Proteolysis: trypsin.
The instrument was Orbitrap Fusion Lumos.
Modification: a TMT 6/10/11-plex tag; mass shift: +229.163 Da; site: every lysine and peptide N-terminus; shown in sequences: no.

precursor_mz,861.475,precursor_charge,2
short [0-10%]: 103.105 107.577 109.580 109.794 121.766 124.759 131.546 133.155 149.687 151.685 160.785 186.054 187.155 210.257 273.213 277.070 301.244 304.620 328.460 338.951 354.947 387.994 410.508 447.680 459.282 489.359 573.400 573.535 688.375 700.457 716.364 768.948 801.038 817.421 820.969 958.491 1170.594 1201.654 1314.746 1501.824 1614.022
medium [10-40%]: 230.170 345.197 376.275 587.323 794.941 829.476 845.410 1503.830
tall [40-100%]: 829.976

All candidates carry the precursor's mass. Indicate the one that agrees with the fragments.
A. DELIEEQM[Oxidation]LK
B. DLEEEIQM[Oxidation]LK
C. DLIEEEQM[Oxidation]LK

B (DLEEEIQM[Oxidation]LK).

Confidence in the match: almost certain, 99%
Identified fragments: [(230.170, "cleaved tag"), (345.197, "b1"), (376.275, "y1"), (489.359, "y2"), (587.323, "b3"), (688.375, "a4"), (700.457, "y4-CH4SO"), (716.364, "b4"), (829.476, "p-CH4SO 2+"), (845.410, "b5"), (958.491, "b6")]